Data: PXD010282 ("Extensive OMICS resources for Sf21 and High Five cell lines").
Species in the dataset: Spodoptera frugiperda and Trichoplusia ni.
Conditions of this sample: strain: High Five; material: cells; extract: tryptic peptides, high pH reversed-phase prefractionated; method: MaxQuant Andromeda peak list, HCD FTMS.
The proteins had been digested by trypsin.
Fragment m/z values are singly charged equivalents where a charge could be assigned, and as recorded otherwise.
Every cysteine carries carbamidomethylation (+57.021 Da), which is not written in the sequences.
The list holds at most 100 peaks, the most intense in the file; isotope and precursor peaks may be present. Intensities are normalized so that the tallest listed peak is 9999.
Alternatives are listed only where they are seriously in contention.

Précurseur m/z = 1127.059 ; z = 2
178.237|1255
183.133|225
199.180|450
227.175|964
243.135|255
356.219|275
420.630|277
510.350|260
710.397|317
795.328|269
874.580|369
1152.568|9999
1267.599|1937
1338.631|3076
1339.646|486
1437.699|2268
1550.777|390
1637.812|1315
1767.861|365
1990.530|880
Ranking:
* LLEMESLVADPSEEFQFLR [very strong, 99%]
Modified residues: none
Chemical formula: C101H157N23O33S
Bonds covered: 9 of 18
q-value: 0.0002
Measured neutral mass: 2252.103 Da
Stretches of unproven order: M4-E5, P11-E14, F15-R19
Fragment ions:
a2: 199.180
b2: 227.175
internal LE: 243.135
b3: 356.219
y5: 710.397
y9: 1152.568
y10: 1267.599
y11: 1338.631
y11 13C: 1339.646
y12: 1437.699
y13: 1550.777
y14: 1637.812